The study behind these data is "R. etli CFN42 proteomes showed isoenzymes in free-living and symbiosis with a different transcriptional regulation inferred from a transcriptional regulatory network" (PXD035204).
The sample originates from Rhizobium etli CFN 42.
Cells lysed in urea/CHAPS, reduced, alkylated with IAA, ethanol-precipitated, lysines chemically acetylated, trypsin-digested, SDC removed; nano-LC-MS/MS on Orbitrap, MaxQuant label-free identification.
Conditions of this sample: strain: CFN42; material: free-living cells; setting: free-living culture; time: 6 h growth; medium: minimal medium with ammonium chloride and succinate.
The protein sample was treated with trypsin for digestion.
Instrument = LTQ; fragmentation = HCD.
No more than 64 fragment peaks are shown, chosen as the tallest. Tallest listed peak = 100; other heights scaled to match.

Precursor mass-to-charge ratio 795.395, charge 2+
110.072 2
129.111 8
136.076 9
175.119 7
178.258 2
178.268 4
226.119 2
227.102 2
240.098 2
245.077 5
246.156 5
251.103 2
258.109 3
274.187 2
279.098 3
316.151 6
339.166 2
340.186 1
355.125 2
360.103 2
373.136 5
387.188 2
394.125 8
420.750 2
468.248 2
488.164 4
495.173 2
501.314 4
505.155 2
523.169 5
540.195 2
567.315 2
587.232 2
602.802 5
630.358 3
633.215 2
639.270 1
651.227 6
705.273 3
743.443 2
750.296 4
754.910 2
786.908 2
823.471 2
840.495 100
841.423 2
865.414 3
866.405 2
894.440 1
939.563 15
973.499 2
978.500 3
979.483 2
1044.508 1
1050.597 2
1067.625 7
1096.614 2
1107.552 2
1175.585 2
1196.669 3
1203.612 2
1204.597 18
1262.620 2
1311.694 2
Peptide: YDDEQVPIEQVVR
Estimated confidence: 0.99
Modified residues: none
Elemental formula: C69H108N18O25
Theoretical neutral mass: 1588.7733 Da
Bond coverage: 10 of 12
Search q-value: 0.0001
Species: Rhizobium etli
Stretches of unproven order: Y1-D2, Q10-V11
Peak assignments:
110.072 2 none
129.111 8 none
136.076 9 Y immonium
175.119 7 y1
178.258 2 none
178.268 4 none
226.119 2 none
227.102 2 none
240.098 2 int. EQ-H2O
245.077 5 int. DE
246.156 5 none
251.103 2 a2
258.109 3 int. EQ
274.187 2 y2
279.098 3 b2
316.151 6 none
339.166 2 none
340.186 1 int. PIE
355.125 2 int. DEQ-H2O
360.103 2 int. DDE
373.136 5 int. DEQ
387.188 2 none
394.125 8 b3
420.750 2 y7++
468.248 2 int. PIEQ
488.164 4 int. DDEQ
495.173 2 a4
501.314 4 y4
505.155 2 b4-H2O
523.169 5 b4
540.195 2 none
567.315 2 int. PIEQV
587.232 2 none
602.802 5 none
630.358 3 y5
633.215 2 b5-H2O
639.270 1 none
651.227 6 b5
705.273 3 none
743.443 2 y6
750.296 4 b6
754.910 2 none
786.908 2 none
823.471 2 y7-NH3
840.495 100 y7
841.423 2 none
865.414 3 none
866.405 2 none
894.440 1 none
939.563 15 y8
973.499 2 none
978.500 3 none
979.483 2 none
1044.508 1 none
1050.597 2 y9-NH3
1067.625 7 y9
1096.614 2 none
1107.552 2 none
1175.585 2 none
1196.669 3 y10
1203.612 2 none
1204.597 18 none
1262.620 2 none
1311.694 2 y11